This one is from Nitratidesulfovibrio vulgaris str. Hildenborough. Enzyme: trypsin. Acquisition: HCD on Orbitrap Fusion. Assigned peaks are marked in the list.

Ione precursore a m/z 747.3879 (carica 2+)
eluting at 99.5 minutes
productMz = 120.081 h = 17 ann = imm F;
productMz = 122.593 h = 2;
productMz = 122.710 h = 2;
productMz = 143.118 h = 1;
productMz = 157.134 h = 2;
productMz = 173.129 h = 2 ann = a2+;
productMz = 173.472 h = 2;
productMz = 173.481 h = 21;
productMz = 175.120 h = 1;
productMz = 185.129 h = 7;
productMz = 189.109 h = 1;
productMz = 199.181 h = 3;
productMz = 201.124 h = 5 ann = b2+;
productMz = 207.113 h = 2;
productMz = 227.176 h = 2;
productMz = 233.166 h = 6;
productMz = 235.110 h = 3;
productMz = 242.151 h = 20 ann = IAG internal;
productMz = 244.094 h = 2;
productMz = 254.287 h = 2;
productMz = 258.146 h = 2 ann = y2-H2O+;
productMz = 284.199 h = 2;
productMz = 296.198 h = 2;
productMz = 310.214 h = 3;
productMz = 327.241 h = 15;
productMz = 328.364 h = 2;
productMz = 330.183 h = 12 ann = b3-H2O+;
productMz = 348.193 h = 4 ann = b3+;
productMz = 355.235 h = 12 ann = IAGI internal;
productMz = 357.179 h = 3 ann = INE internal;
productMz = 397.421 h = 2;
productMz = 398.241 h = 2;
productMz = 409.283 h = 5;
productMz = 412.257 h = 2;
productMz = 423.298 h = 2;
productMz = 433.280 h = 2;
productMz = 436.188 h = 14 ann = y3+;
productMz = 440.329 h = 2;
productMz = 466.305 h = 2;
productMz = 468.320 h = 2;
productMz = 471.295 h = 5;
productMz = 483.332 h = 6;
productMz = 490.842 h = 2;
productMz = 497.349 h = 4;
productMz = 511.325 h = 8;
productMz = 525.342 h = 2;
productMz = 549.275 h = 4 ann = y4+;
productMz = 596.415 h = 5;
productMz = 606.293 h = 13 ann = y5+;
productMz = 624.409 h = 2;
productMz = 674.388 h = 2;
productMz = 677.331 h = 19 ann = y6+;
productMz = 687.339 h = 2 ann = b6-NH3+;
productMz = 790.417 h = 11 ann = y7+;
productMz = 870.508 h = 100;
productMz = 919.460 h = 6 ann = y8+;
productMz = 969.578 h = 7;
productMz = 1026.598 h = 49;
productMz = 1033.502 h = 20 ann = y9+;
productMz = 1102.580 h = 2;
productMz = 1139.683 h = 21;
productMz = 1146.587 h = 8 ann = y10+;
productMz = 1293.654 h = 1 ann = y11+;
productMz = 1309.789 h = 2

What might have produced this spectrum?
ISFINEIAGIC[Carbamidomethyl]EK
Match confidence: 0.99

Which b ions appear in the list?
b2 and b3.

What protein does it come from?
UDP-glucose 6-dehydrogenase (ugd, Q72AT3), residues 221 to 233.

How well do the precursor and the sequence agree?
That is an error of +1.1 ppm, since the calculated m/z is 747.3871.

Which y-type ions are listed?
y3, y4, y5, y6, y7, y8, y9, y10 and y11.